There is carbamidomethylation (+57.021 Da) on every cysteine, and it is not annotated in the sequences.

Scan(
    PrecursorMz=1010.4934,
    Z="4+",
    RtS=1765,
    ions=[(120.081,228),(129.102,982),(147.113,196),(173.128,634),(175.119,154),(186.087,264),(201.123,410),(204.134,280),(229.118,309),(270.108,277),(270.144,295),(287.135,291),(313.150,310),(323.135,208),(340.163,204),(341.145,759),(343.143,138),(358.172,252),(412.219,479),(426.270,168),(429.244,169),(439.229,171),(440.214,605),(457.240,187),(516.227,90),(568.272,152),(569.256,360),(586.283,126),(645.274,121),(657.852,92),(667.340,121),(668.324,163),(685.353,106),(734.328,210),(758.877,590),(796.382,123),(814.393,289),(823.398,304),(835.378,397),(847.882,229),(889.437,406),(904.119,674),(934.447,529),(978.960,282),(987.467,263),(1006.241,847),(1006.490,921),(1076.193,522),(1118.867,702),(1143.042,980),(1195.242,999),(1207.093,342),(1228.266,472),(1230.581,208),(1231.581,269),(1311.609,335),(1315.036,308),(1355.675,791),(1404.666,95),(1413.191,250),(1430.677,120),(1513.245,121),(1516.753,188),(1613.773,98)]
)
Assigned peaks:
mz,ion
147.113,y1+
204.134,y2+
734.328,y7+
835.378,y8+
934.447,y9+
1516.753,y14+
758.877,y14++
823.398,y15++
987.467,y19++
1143.042,y22++
1207.093,y23++
1355.675,y26++
904.119,y26+++
1413.191,y27++
1513.245,y29++
1118.867,y32+++
186.087,b2+
287.135,b3+
358.172,b4+
457.240,b5+
586.283,b6+
685.353,b7+
814.393,b8+
129.102,y1-H2O+
978.960,y19-NH3++
1404.666,y27-NH3++
270.108,b3-NH3+
340.163,b4-H2O+
341.145,b4-NH3+
439.229,b5-H2O+
440.214,b5-NH3+
568.272,b6-H2O+
569.256,b6-NH3+
667.340,b7-H2O+
668.324,b7-NH3+
796.382,b8-H2O+
1311.609,b13-H2O+
1430.677,b28-H2O++
429.244,a5+
1006.241,p-NH3++++
173.128,internal SL-CO
201.123,internal SL
229.118,internal VE
426.270,internal PTVK
1006.490,p-NH3++++ 13C
Call: QGTAVEVEAESLDPTVKPVDVGGDEPEEKVVTSENEAGK
Posterior probability: 99%
Elemental formula: C170H276N44O69 | Intensity explained: 75% | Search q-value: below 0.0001 | Protein's organism: Homo sapiens | Stretches of unproven order: Q1-G2, A9-E10, S11-L12, P14-V16, P18-D20, V21-D24, P26-V30, S33-A37

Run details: The sample analysed here came from Homo sapiens. Protein cleavage by trypsin. Fragmentation was carried out by HCD.